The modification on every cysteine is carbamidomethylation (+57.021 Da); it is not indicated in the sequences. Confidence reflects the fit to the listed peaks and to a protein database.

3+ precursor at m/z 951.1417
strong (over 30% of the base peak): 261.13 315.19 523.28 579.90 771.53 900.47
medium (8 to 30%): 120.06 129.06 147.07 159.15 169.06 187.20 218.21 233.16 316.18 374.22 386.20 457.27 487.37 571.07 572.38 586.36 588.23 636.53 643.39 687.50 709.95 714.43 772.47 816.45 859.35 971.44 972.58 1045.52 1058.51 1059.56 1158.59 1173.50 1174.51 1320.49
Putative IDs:
- VSVGDKTETGALIM[Oxidation]IFDSAEGAADAAPAK - 0.99
Mods: oxidation on M14
Precursor mass error: +2.7 ppm
Matched intensity: 84%
Backbone bonds with an ion: 22 of 28
Annotated peaks:
* 120.06 = F immonium
* 129.06 = y1-H2O
* 147.07 = y1
* 159.15 = a2
* 169.06 = b2-H2O
* 187.20 = b2
* 218.21 = y2
* 315.19 = y3
* 386.20 = y4
* 457.27 = y5
* 523.28 = b11^2+
* 572.38 = y6
* 579.90 = b12^2+
* 586.36 = b6
* 636.53 = b13^2+
* 643.39 = y7
* 687.50 = b7
* 709.95 = b14^2+
* 714.43 = y8
* 771.53 = y9
* 772.47 = y9 M+1
* 816.45 = b8
* 900.47 = y10
* 971.44 = y11
* 972.58 = y11 M+1
* 1045.52 = b11
* 1058.51 = y12
* 1059.56 = y12 M+1
* 1158.59 = b12
* 1173.50 = y13
* 1174.51 = y13 M+1
* 1320.49 = y14

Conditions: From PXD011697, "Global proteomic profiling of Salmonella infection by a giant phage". Origin (species): Salmonella phage SPN3US. Sample conditions: material: cells; medium: M9CA medium with glucose. The protease used was trypsin. The peptides were measured on Orbitrap Fusion Lumos. Fragment tolerance: 0.5 m/z.